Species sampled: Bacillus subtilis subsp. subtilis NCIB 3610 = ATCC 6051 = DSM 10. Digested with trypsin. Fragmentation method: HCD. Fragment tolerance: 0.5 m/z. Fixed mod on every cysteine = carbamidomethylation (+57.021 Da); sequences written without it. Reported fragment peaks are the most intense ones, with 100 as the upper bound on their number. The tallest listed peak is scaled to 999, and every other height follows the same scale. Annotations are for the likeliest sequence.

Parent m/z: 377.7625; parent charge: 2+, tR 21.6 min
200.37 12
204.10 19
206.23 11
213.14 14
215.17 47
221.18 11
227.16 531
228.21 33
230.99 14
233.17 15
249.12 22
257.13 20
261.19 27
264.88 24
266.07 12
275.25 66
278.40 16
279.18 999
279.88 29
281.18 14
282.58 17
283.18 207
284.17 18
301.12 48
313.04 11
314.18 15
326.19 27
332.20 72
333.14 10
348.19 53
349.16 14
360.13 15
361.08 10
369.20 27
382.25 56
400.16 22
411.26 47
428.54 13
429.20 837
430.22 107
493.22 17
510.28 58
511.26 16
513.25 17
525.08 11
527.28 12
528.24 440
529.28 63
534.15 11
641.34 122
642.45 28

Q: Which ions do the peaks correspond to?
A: 275.25 = y2 +KK; 332.20 = y3 +G; 429.20 = y4 +P; 215.17 = y4^2+; 528.24 = y5 +V; 641.34 = y6 +L; 227.16 = b2 +LL; 326.19 = b3 +V; 257.13 = y2-18; 411.26 = y4-18; 510.28 = y5-18; 430.22 = y4 13C; 529.28 = y5 13C; 642.45 = y6 13C

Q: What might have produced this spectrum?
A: LLVPGKK
Estimated probability: 0.99
Other possibilities: n/a